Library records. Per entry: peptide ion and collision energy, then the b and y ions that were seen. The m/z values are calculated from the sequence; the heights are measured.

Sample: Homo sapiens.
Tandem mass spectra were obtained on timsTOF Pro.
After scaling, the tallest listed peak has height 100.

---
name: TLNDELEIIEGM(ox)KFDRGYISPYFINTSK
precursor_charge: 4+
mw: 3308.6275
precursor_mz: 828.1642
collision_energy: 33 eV
ions:
  - mz: 215.14
    intensity: 80
    label: "b2"
  - mz: 329.18
    intensity: 35
    label: "b3"
  - mz: 485.26
    intensity: 45
    label: "y8²⁺"
  - mz: 573.25
    intensity: 69
    label: "b5"
  - mz: 695.36
    intensity: 46
    label: "y12²⁺"
  - mz: 830.92
    intensity: 25
    label: "y14²⁺"
  - mz: 969.50
    intensity: 44
    label: "y8"
  - mz: 1071.01
    intensity: 100
    label: "b18²⁺"
  - mz: 1248.14
    intensity: 56
    label: "y21²⁺"

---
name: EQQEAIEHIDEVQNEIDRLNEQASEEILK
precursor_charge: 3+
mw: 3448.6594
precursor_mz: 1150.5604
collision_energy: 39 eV
ions:
  - mz: 258.11
    intensity: 40
    label: "b2"
  - mz: 260.20
    intensity: 73
    label: "y2"
  - mz: 373.28
    intensity: 28
    label: "y3"
  - mz: 386.17
    intensity: 25
    label: "b3"
  - mz: 502.32
    intensity: 36
    label: "y4"
  - mz: 515.21
    intensity: 33
    label: "b4"
  - mz: 586.25
    intensity: 44
    label: "b5"
  - mz: 631.37
    intensity: 100
    label: "y5"
  - mz: 699.33
    intensity: 34
    label: "b6"
  - mz: 715.39
    intensity: 73
    label: "y12²⁺"
  - mz: 718.40
    intensity: 77
    label: "y6"
  - mz: 789.44
    intensity: 52
    label: "y7"
  - mz: 828.37
    intensity: 46
    label: "b7"
  - mz: 917.49
    intensity: 24
    label: "y8"
  - mz: 950.98
    intensity: 33
    label: "y16²⁺"
  - mz: 965.43
    intensity: 52
    label: "b8"
  - mz: 1046.54
    intensity: 26
    label: "y9"
  - mz: 1064.55
    intensity: 80
    label: "y18²⁺"
  - mz: 1078.52
    intensity: 33
    label: "b9"
  - mz: 1129.07
    intensity: 49
    label: "y19²⁺"
  - mz: 1145.55
    intensity: 78
    label: "b19²⁺"
  - mz: 1193.54
    intensity: 14
    label: "b10"
  - mz: 1202.57
    intensity: 32
    label: "b20²⁺"
  - mz: 1243.12
    intensity: 28
    label: "y21²⁺"
  - mz: 1311.65
    intensity: 52
    label: "y22²⁺"
  - mz: 1432.72
    intensity: 22
    label: "y24²⁺"

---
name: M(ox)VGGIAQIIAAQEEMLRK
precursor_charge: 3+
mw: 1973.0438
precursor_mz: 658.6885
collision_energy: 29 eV
ions:
  - mz: 247.11
    intensity: 42
    label: "b2"
  - mz: 304.13
    intensity: 17
    label: "b3"
  - mz: 361.15
    intensity: 33
    label: "b4"
  - mz: 467.24
    intensity: 38
    label: "y7²⁺"
  - mz: 474.24
    intensity: 37
    label: "b5"
  - mz: 502.76
    intensity: 42
    label: "y8²⁺"
  - mz: 538.28
    intensity: 37
    label: "y9²⁺"
  - mz: 545.28
    intensity: 22
    label: "b6"
  - mz: 594.82
    intensity: 45
    label: "y10²⁺"
  - mz: 651.37
    intensity: 49
    label: "y11²⁺"
  - mz: 673.33
    intensity: 48
    label: "b7"
  - mz: 676.38
    intensity: 28
    label: "y5"
  - mz: 715.40
    intensity: 21
    label: "y12²⁺"
  - mz: 750.91
    intensity: 49
    label: "y13²⁺"
  - mz: 786.42
    intensity: 14
    label: "b8"
  - mz: 805.42
    intensity: 26
    label: "y6"
  - mz: 807.46
    intensity: 40
    label: "y14²⁺"
  - mz: 835.97
    intensity: 21
    label: "y15²⁺"
  - mz: 864.48
    intensity: 100
    label: "y16²⁺"
  - mz: 914.01
    intensity: 25
    label: "y17²⁺"
  - mz: 914.48
    intensity: 35
    label: "b17²⁺"
  - mz: 933.48
    intensity: 22
    label: "y7"
  - mz: 970.54
    intensity: 24
    label: "b10"
  - mz: 1004.52
    intensity: 24
    label: "y8"
  - mz: 1041.58
    intensity: 15
    label: "b11"
  - mz: 1075.56
    intensity: 21
    label: "y9"
  - mz: 1188.64
    intensity: 35
    label: "y10"
  - mz: 1301.72
    intensity: 25
    label: "y11"
  - mz: 1429.78
    intensity: 30
    label: "y12"

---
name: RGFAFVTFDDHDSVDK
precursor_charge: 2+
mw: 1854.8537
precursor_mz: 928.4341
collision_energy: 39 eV
ions:
  - mz: 448.24
    intensity: 100
    label: "y4"
  - mz: 563.27
    intensity: 32
    label: "y5"
  - mz: 678.37
    intensity: 35
    label: "b6"
  - mz: 700.33
    intensity: 41
    label: "y6"
  - mz: 926.49
    intensity: 96
    label: "b8"
  - mz: 930.38
    intensity: 10
    label: "y8"
  - mz: 1178.50
    intensity: 9
    label: "y10"